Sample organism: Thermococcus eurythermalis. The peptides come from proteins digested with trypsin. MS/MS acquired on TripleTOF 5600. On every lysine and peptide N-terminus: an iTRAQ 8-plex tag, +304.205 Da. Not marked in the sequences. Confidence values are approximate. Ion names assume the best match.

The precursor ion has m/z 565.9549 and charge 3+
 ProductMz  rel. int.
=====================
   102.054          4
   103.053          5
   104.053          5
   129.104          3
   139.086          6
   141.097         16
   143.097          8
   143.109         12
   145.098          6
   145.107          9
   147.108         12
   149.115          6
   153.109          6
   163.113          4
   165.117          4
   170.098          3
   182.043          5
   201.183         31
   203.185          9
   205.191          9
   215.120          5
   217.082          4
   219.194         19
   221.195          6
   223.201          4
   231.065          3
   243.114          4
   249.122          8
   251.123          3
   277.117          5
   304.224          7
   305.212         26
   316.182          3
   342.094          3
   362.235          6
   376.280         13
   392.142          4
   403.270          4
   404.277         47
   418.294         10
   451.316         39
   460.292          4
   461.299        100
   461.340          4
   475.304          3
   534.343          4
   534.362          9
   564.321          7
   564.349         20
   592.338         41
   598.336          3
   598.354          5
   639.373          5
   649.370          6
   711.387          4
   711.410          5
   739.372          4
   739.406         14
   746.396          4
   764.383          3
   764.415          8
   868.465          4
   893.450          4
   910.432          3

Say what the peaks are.
Imm-E (102.054), Imm-M (104.053), internal FE-CO (249.122), internal FE (277.117), cleaved tag (305.212), a1 (376.280), internal FED (392.142), b1 (404.277), y1 (451.316), b2 (461.299), y2-CH4SO (534.343), a3 (564.349), b3 (592.338), y2 (598.354), y3-CH4SO (649.370), a4 (711.410), b4 (739.406), y5-CH4SO (893.450)

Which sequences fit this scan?
VGMFEDDM[Oxidation]K
Confidence: 99%

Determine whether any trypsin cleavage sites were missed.
No missed sites.

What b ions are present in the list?
b1, b2, b3 and b4.

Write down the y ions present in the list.
y1 and y2.